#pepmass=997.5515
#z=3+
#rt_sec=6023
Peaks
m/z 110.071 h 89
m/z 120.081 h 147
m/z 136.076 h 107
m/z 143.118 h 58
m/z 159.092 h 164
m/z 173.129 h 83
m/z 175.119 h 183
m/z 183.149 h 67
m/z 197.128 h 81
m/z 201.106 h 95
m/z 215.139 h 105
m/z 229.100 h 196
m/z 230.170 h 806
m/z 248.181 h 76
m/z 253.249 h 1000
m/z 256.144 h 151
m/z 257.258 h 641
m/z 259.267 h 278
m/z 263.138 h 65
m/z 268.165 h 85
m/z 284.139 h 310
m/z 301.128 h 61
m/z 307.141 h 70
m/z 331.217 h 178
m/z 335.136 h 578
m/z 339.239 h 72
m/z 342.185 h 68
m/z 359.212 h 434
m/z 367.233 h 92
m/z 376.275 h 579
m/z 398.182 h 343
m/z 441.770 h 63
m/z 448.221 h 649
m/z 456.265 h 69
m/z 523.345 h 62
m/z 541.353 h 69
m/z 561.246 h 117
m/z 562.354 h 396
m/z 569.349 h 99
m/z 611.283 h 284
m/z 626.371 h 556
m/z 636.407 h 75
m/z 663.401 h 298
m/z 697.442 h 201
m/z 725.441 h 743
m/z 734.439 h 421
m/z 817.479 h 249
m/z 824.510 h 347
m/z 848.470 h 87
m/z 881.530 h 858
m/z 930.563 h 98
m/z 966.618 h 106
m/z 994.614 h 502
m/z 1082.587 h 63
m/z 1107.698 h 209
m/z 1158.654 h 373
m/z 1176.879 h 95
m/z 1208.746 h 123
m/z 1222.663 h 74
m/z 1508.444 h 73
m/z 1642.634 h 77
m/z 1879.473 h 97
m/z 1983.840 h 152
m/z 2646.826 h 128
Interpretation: (tmt)-EPIGVVGLITPWNYPMLM(ox)ATWK(tmt) [60%]; or (tmt)-EPIGVVGLITPWNYPM(ox)LMATWK(tmt) [40%]
The doubt is over which residue is modified.
Taxon: Pisum sativum | Observed mass: 2989.633 Da
Identified fragments for the first candidate: y1 (376.275); y2 (562.354); y3 (663.401); y4 (734.439); y8 (1222.663); b1 (359.212); b2 (456.265); b3 (569.349); b4 (626.371); b5 (725.441); b6 (824.510); b7 (881.530); b8 (994.614); b9 (1107.698); b10 (1208.746); y5-64 (817.479); y6-64 (930.563); y8-64 (1158.654); a1 (331.217); a3 (541.353); a5 (697.442); a8 (966.618); int IT-18 (197.128); int PM-28 (201.106); int IT (215.139); int PM (229.100); int PW-28 (256.144); int PIG (268.165); int PW (284.139); int WN (301.128); int PML (342.185); int PIGV (367.233); int PWN (398.182); int PWNY (561.246); Imm-Y (136.076); Imm-W (159.092); whole tag (230.170)

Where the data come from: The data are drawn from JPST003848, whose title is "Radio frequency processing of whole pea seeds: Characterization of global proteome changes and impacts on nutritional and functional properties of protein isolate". The sample was taken from Lathyrus oleraceus subsp. oleraceus. Conditions of this sample: material: seed protein isolate. Enzyme: trypsin. Tandem mass spectra were obtained on Q Exactive.